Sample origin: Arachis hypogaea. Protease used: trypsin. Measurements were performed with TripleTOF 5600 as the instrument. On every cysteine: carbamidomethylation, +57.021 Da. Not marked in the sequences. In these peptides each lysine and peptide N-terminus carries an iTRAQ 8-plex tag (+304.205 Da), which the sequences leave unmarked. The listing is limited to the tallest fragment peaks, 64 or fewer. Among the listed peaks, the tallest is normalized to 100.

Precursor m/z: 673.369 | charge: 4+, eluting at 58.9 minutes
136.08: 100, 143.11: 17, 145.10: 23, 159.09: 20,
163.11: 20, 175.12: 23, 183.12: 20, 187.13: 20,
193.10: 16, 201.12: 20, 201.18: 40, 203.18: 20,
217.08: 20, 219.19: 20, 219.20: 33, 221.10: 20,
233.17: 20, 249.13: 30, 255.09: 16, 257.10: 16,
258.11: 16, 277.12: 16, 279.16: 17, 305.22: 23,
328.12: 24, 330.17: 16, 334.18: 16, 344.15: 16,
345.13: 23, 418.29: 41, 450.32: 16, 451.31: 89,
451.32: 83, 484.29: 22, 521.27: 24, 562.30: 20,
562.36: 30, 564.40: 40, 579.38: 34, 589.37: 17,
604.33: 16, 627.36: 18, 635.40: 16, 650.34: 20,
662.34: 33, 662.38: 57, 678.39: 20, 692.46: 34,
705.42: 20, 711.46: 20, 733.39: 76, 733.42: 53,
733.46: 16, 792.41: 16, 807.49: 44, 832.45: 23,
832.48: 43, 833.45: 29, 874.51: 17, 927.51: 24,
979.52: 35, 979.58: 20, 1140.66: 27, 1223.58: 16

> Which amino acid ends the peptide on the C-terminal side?
K (lysine).

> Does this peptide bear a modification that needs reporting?
No.

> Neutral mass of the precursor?
2689.447 Da, which is the difference m/z − 1.00728 multiplied by 4.

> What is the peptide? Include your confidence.
LEDAVFEDTIIGYIDLQK [secure]

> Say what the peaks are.
136.08  Y immonium
451.32  y1
733.39  b4
662.38  b3
807.49  y4
832.48  b5
418.29  b1
579.38  y2
692.46  y3
562.36  y2-NH3
1140.66  y7
305.22  intact tag
330.17  internal DTI
334.18  internal IGY

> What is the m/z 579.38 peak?
m/z: 579.38 | Ion: y2 | Description: the last 2 residues (QK), charge 1+

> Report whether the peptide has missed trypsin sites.
The peptide contains none.

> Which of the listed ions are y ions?
y1, y2, y3, y4 and y7.

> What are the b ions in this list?
b1, b3, b4 and b5.